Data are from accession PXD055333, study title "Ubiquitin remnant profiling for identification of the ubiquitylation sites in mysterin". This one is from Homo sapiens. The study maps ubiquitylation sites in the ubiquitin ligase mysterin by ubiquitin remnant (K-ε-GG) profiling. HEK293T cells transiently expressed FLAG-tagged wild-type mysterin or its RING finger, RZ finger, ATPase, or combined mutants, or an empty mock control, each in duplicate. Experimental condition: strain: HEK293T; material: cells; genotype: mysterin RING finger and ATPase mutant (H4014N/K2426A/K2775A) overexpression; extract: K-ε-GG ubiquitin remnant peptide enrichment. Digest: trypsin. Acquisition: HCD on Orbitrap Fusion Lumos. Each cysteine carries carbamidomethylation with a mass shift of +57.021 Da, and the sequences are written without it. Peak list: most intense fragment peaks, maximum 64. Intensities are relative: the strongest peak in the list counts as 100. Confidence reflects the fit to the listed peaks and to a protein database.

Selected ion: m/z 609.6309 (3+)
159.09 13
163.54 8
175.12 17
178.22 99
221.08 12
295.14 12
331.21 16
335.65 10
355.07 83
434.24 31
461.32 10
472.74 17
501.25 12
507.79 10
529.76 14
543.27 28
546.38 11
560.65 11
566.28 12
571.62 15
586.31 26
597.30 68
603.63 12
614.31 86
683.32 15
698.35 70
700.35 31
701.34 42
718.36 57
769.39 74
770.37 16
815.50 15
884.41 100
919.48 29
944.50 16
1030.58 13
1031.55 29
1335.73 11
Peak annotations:
  159.09 Imm-W
  175.12 y1
  434.24 y4
  529.76 b8^2
  543.27 b4
  586.31 a5
  597.30 y5
  603.63 precursor-H2O^3
  614.31 b5
  683.32 b6-H2O
  698.35 y6
  701.34 b6
  769.39 y7
  884.41 y8
Call: REAWASK(+114.04)DATYTSAR (0.99)
PTMs: a diglycine remnant of ubiquitin on K7; Molecular formula: C77H119N25O27; Matched intensity: 52%; Bonds covered: 9 of 14; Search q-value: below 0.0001; From protein: DNA replication licensing factor MCM7 (MCM7, P33993); Residues: 590-604; Protein's organism: Homo sapiens; Measured neutral mass: 1825.871 Da; Residues whose order the peaks leave open: R1-W4, T12-A14